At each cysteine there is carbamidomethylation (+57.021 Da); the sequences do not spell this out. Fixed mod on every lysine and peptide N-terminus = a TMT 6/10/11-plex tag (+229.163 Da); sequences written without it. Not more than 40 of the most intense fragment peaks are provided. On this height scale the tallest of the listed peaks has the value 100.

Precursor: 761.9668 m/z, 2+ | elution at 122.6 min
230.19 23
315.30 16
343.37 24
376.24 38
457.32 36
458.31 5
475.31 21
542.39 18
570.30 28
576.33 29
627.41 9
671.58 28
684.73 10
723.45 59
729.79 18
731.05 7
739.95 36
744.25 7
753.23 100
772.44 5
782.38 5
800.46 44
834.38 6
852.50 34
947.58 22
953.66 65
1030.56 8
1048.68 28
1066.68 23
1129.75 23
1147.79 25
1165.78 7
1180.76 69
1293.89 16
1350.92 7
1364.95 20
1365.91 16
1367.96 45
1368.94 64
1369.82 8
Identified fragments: 376.24 is y1 +K; 475.31 is y2 +V; 576.33 is y3 +T; 723.45 is y4 +F; 852.50 is y5 +Q[Deamidated]; 953.66 is y6 +T; 1066.68 is y7 +L; 1180.76 is y8 +N; 343.37 is b1 +I; 457.32 is b2 +N; 570.30 is b3 +L; 671.58 is b4 +T; 800.46 is b5 +Q[Deamidated]; 947.58 is b6 +F; 1048.68 is b7 +T; 1147.79 is b8 +V; 834.38 is y5-H2O; 782.38 is b5-H2O; 1030.56 is b7-H2O; 1129.75 is b8-H2O; 315.30 is a1; 542.39 is a3; 772.44 is a5; 753.23 is parent-H2O(2+)
Shortlist:
1) INLTQ[Deamidated]FTVK (confidence 0.99)
Modifications: deamidation on Q5; Error: +1.2 ppm; Backbone bonds with an ion: 8 of 8; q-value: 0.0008; Residues whose order the peaks leave open: none

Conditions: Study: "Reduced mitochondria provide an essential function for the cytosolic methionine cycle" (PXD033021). Derived from Paratrimastix pyriformis. Experimental condition: material: cells; tmt channels: differential centrifugation subcellular fractions (LOPIT). Digested with trypsin. Instrument = Orbitrap Fusion; fragmentation = CID. Fragments were measured at unit resolution, so match them within 0.5 m/z.